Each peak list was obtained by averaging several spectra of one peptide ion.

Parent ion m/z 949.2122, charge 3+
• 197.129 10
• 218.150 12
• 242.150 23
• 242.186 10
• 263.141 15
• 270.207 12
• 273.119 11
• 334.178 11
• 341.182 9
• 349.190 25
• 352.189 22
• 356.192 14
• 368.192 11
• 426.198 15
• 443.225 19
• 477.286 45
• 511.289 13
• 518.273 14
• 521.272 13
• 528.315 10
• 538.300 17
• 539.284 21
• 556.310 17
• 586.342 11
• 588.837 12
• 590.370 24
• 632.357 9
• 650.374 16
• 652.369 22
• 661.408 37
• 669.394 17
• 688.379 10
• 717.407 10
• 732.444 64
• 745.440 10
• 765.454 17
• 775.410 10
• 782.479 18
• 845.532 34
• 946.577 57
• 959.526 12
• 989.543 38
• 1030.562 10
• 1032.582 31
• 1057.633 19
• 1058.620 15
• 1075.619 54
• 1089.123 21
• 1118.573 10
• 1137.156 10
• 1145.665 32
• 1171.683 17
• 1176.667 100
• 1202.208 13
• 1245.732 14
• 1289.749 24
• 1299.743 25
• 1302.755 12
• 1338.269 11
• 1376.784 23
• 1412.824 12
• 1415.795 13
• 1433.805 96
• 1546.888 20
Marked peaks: 218.150: y2, 242.150: b3, 242.186: int(IK), 273.119: int(ANS), 349.190: y3, 356.192: b4, 426.198: b5-NH3, 443.225: b5, 477.286: y4, 518.273: int(KFNQ), 528.315: a6, 539.284: b6-NH3, 556.310: b6, 586.342: b11^2+, 588.837: y11^2+, 590.370: y5, 650.374: b12^2+, 652.369: b7-NH3, 661.408: y6, 669.394: b7, 717.407: y14^2+, 732.444: y7, 765.454: b8-NH3, 782.479: b8, 845.532: y8, 946.577: y9, 959.526: y18-H2O^2+, 1032.582: y19^2+, 1057.633: b10, 1058.620: b10 iso1, 1075.619: y10, 1089.123: y20^2+, 1137.156: y21-NH3^2+, 1145.665: y21^2+, 1171.683: b11, 1176.667: y11, 1202.208: y22^2+, 1245.732: y23^2+, 1289.749: y12, 1299.743: b12, 1302.755: y24^2+, 1338.269: y25^2+, 1376.784: y13, 1412.824: b13, 1415.795: y14-H2O, 1433.805: y14, 1546.888: y15
Assignment: GIANSILIKFNQIGSLTETLAAIKMAK [confident, 99%]
Share of listed intensity explained: 83%
Backbone bonds with an ion: 23 of 26
Species: Escherichia coli
Residues the ladder does not order: G1-I2, K9-F10, A26-K27

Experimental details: The sample was taken from Escherichia coli. How were the ions fragmented? By HCD.